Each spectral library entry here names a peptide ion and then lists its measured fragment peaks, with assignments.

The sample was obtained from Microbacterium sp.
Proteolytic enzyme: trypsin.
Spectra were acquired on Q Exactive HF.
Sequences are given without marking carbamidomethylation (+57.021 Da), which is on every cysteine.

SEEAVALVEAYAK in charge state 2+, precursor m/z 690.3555
102.0552 <6.2>(Imm-E) 120.0814 <2.3> 126.0555 <8.3> 129.1026 <6.3>(y1-H2O+) 130.0862 <3.8>(y1-NH3+)
143.1176 <3.3>(int AV-CO) 145.0974 <10.0> 147.1131 <8.3>(y1+) 153.0653 <2.0> 154.0501 <11.0>
155.0813 <2.6> 171.0766 <10.3> 171.1124 <3.3>(int AV) 173.0919 <24.5> 183.0769 <6.7>(int EA-H2O)
185.1283 <3.0>(int AL) 185.1656 <2.0> 189.0867 <69.4>(a2+) 199.0705 <7.7>(b2-H2O+) 201.0870 <19.2>(int EA)
214.1183 <2.7> 217.0817 <100.0>(b2+) 218.1501 <12.3>(y2+) 227.1380 <2.0> 229.1179 <3.3>(int VE)
241.0808 <2.7>(int EE-H2O) 242.1497 <2.3>(int AVA) 254.1514 <3.4> 259.0916 <2.5>(int EE) 272.1583 <2.8>
282.1435 <6.9>(int EAV-H2O) 284.1945 <5.4>(int VAL) 300.1553 <16.6>(int EAV) 312.1181 <6.3>(int EEA-H2O) 321.1755 <8.5>
328.1125 <6.4>(b3-H2O+) 330.1299 <4.1>(int EEA) 346.1238 <46.3>(b3+) 353.1806 <4.0> 355.2339 <3.0>(int AVAL)
364.1494 <2.4>(int EAY) 371.1943 <3.0>(int EAVA) 381.2141 <21.6>(y3+) 399.1533 <15.0>(b4-H2O+) 413.2393 <6.9>(int ALVE)
417.1605 <45.3>(b4+) 420.2449 <3.4> 452.2510 <21.2>(y4+) 471.2121 <3.3> 484.2766 <13.9>
488.2319 <3.5>(a5+) 498.2207 <3.6>(b5-H2O+) 516.2360 <3.0>(b5+) 531.2842 <2.1> 563.2810 <2.7>(y5-H2O+)
569.2521 <2.2>(b6-H2O+) 581.2919 <17.9>(y5+) 583.3489 <3.6> 633.3574 <3.8> 647.3428 <6.2>
680.3624 <24.8>(y6+) 718.3770 <2.7> 734.4019 <10.4> 793.4460 <31.0>(y7+) 847.4791 <10.2>
864.4805 <74.8>(y8+) 963.5522 <36.9>(y9+) 994.5565 <8.6> 1034.5868 <20.2>(y10+) 1108.5957 <9.9>
1163.6221 <13.8>(y11+)
Confidence: confident, 99%

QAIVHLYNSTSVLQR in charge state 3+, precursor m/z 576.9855
120.0811 <12.2> 136.0757 <58.7>(Imm-Y) 155.0810 <9.1> 158.0926 <11.4>(y1-NH3+) 175.1192 <30.4>(y1+)
251.1501 <15.8>(int HL) 266.1556 <31.8>(b5-H2O++) 295.1771 <13.6>(b3-H2O+) 302.5610 <16.9> 303.1766 <17.1>(y2+)
322.6981 <10.1>(b6-H2O++) 394.2454 <27.5>(b4-H2O+) 416.2624 <70.5>(y3+) 515.3332 <42.8>(y4+) 531.3033 <27.7>(b5-H2O+)
532.2905 <34.1>(b5-NH3+) 551.2965 <10.8> 602.3611 <100.0>(y5+) 603.3555 <9.8> 645.3730 <35.3>(b6-NH3+)
687.1252 <9.0> 703.4119 <39.3>(y6+) 790.4398 <17.5>(y7+) 808.4368 <16.3>(b7-NH3+) 904.4796 <49.6>(y8+)
922.4769 <10.7>(b8-NH3+) 1067.5442 <33.2>(y9+) 1180.6521 <12.8>(y10+) 1464.2927 <10.4>
Confidence: confident, 99%

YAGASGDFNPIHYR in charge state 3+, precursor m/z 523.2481
120.0811 <9.3>(Imm-F) 136.0756 <100.0>(Imm-Y) 171.1120 <5.7> 175.1188 <9.1>(y1+) 207.1128 <48.1>(a2+)
213.2561 <8.4> 233.0216 <5.9> 235.1075 <10.9>(b2+) 244.2778 <6.0> 260.0865 <6.1>(int SGD)
292.1294 <5.7>(b3+) 322.4058 <6.5> 338.1837 <6.1>(y2+) 347.2097 <6.1> 475.2426 <18.9>(y3+)
685.3785 <41.0>(y5+) 799.4123 <6.6>(y6+) 946.4946 <6.5>(y7+)
Confidence: confident, 99%

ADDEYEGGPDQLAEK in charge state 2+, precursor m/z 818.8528
136.0750 <15.8>(Imm-Y) 187.0717 <10.3>(b2+) 245.0766 <35.0>(int DE) 293.1123 <10.4>(int EY) 302.0977 <38.5>(b3+)
347.1924 <9.6>(y3+) 431.1371 <14.1>(b4+) 566.2183 <10.3> 588.3448 <10.6> 800.4140 <34.9>(y7+)
857.4426 <13.6>(y8+) 914.4577 <100.0>(y9+) 1025.4857 <16.6>(y10-H2O+) 1043.4989 <52.5>(y10+) 1206.5521 <41.3>(y11+)
Confidence: confident, 99%

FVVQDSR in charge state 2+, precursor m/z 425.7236
70.0659 <28.7> 72.0815 <38.6>(Imm-V) 84.0814 <8.4> 86.0969 <93.1> 120.0810 <100.0>(Imm-F)
129.0661 <11.9> 129.1023 <15.6> 136.0758 <40.8> 158.5179 <9.2> 213.9726 <10.1>
219.1496 <68.5>(a2+) 247.1457 <15.8>(b2+) 249.1610 <13.0> 262.1513 <34.0>(y2+) 302.5847 <13.7>
505.2397 <12.3>(y4+) 574.3211 <12.2> 604.3057 <47.1>(y5+)
Confidence: probable, 95%